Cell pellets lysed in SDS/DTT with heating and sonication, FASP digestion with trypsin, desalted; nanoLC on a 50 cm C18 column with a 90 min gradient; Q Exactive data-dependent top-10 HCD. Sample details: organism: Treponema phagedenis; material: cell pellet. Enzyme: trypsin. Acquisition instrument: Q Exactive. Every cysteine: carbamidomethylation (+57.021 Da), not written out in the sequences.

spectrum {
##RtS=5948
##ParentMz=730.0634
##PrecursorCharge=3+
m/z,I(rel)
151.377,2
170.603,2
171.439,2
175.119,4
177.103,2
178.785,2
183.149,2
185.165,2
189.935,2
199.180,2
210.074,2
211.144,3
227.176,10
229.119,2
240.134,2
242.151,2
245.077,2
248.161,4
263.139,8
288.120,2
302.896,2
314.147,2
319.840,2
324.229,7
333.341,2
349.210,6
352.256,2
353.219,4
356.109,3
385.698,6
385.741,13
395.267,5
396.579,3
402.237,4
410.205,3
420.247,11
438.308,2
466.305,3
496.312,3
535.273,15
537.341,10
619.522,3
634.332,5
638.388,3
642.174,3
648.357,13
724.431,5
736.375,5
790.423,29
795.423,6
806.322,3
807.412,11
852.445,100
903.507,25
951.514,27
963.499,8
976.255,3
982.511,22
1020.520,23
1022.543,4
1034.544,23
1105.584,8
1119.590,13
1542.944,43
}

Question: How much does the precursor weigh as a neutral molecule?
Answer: 2187.168 Da, calculated as (m/z − 1.00728) × 3.

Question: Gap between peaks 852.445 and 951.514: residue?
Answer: The peaks are 99.069 apart, matching valine (V) with residue mass 99.068.

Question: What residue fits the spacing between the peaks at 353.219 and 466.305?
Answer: They sit 113.086 apart, and that matches leucine or isoleucine (L/I) (residue mass 113.084).

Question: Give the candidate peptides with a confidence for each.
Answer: AAPLLATLDEELVGFIDATTK (0.99)

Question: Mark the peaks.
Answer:
852.445,y8
951.514,y9
535.273,y5
648.357,y6
420.247,y4
537.341,b6
324.229,int PLL
349.210,y3
795.423,y7
395.267,int APLL
402.237,y4-H2O
248.161,y2
353.219,b4
638.388,b7
496.312,int PLLAT
466.305,b5
438.308,a5
288.120,int DAT
240.134,b3
Looks chimeric with: LGANAMLGVSMAVAR/2 at m/z 730.89, with y1 175.119, b3 242.151, y6 634.332, y8 790.423, y9 903.507, y10 1034.544, y11 1105.584